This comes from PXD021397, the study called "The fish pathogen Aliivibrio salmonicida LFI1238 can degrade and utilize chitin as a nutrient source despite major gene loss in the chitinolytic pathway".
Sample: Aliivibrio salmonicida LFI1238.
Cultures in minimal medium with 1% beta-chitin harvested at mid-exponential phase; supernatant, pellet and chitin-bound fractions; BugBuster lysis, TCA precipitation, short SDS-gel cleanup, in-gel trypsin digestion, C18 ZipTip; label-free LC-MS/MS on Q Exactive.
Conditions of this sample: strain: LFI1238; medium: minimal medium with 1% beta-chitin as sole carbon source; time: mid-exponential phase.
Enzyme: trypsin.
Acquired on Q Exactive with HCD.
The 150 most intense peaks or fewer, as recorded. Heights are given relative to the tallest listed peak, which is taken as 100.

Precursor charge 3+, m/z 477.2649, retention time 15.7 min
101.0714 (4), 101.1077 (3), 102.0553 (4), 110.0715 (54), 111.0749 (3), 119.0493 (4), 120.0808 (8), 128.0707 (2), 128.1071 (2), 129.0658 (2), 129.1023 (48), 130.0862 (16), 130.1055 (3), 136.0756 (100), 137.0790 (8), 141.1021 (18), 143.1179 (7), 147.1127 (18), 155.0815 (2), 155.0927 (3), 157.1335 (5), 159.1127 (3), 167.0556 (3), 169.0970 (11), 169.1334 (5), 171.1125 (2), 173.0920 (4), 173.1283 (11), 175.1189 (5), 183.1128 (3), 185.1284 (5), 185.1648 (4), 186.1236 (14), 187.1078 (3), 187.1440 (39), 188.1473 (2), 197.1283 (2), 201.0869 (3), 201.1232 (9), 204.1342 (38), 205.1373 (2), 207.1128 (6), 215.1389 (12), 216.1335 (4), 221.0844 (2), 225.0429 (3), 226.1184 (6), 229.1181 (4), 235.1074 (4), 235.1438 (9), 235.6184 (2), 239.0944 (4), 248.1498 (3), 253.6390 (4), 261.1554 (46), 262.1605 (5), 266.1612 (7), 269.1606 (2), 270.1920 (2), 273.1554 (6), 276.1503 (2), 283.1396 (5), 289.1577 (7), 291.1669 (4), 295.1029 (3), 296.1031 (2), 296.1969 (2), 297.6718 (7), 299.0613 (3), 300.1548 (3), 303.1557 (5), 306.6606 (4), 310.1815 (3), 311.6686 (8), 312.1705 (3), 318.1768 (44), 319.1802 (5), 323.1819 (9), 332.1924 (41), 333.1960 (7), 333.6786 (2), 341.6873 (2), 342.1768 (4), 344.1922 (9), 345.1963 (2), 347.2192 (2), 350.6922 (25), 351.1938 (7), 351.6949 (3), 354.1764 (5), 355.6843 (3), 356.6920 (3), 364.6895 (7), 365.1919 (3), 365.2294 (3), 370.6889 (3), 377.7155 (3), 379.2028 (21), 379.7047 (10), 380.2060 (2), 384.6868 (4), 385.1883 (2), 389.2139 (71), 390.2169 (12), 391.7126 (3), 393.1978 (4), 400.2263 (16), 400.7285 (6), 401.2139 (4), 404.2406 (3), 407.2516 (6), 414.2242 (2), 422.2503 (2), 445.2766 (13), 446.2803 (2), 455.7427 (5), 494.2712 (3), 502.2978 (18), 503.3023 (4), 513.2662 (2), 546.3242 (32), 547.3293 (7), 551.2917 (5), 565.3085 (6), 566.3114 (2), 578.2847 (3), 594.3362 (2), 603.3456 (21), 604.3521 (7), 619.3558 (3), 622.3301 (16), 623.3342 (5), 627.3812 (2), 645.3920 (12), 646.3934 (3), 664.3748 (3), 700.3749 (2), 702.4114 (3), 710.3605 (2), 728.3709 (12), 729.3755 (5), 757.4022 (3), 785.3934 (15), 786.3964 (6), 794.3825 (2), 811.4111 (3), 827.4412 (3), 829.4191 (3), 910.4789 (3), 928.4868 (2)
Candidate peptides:
1) HKVE(cam)AYVTIAGGK	25%
2) HK(cam)VEAYVTIAGGK	5%
Too few site-determining ions to place the modification firmly.
Precursor neutral mass: 1428.773 Da
Fragment matches (best match):
y1	147.1127
y2	204.1342
y3	261.1554
y4	332.1924
y5	445.2766
y6	546.3242
y7	645.3920
b2	266.1612
b3	365.2294
b4	551.2917
b4^2+	276.1503
b5	622.3301
b5^2+	311.6686
b6	785.3934
b6^2+	393.1978
y1-H2O	129.1023
y1-NH3	130.0862
y2-H2O	186.1236
y2-NH3	187.1078
y7-H2O	627.3812
b2-H2O	248.1498
b3-H2O	347.2192
b5-NH3^2+	303.1557
b6-NH3^2+	384.6868
a5	594.3362
a6	757.4022
internal AG-CO	101.0714
internal AG	129.0658
internal IA-CO	157.1335
internal VT-CO	173.1283
internal VT-H2O	183.1128
internal IA	185.1284
internal TI-CO	187.1440
internal TI-H2O	197.1283
internal VT	201.1232
internal AY-CO	207.1128
internal TI	215.1389
internal AY	235.1074
imm(K)	101.1077
imm(H)	110.0715
imm(Y)	136.0756
imm(H) isotope	111.0749
y1-H2O isotope	130.1055
imm(Y) isotope	137.0790
internal TI-CO isotope	188.1473
y2 isotope	205.1373
y3 isotope	262.1605
b5^2+ isotope	312.1705
y4 isotope	333.1960
b6-NH3^2+ isotope	385.1883
y5 isotope	446.2803
y6 isotope	547.3293
b5 isotope	623.3342
y7 isotope	646.3934
b6 isotope	786.3964